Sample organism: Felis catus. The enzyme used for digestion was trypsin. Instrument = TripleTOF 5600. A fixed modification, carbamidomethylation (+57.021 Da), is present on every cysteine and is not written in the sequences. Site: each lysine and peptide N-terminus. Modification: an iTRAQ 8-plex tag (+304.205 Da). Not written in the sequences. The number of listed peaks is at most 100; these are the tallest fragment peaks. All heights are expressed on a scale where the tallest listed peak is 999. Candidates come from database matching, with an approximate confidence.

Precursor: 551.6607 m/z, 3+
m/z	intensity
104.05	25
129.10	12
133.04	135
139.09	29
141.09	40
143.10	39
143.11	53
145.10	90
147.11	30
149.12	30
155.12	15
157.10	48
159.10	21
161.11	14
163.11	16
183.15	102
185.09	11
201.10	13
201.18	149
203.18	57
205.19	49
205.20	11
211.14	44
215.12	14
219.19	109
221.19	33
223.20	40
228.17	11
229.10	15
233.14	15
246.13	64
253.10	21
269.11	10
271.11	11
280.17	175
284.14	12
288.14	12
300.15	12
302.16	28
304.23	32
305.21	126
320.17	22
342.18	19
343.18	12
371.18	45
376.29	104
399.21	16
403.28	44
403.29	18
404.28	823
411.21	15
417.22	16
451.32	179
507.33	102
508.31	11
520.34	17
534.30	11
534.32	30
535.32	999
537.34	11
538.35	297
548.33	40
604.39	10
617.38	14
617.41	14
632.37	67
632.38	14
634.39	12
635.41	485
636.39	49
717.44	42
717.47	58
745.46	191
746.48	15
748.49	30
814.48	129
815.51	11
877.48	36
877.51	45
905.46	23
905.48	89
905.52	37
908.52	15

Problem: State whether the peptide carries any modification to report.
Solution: No.

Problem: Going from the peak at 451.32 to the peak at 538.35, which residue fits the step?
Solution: The spacing of 87.03 matches serine (S), whose residue mass is 87.03.

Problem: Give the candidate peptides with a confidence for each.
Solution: VMPICLPSK [confident, 99%]

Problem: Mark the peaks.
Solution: M immonium 104.05; C(cam) immonium 133.04; PI-CO internal 183.15; PI internal 211.14; tag ion 305.21; MPI internal 342.18; a1 376.29; b1 404.28; y1 451.32; a2 507.33; y2-H2O 520.34; b2 535.32; y2 538.35; a3 604.39; b3 632.37; y3 635.41; b4 745.46; y4 748.49; b5 905.48; y5 908.52

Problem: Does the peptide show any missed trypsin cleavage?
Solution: No missed cleavages.

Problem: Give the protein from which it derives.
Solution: Haptoglobin (E3UTY9), residues 203 to 211.

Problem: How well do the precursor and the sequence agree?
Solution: Theoretical m/z = 551.6611, thus error = -0.7 ppm.

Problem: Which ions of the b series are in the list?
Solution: b1, b2, b3, b4 and b5.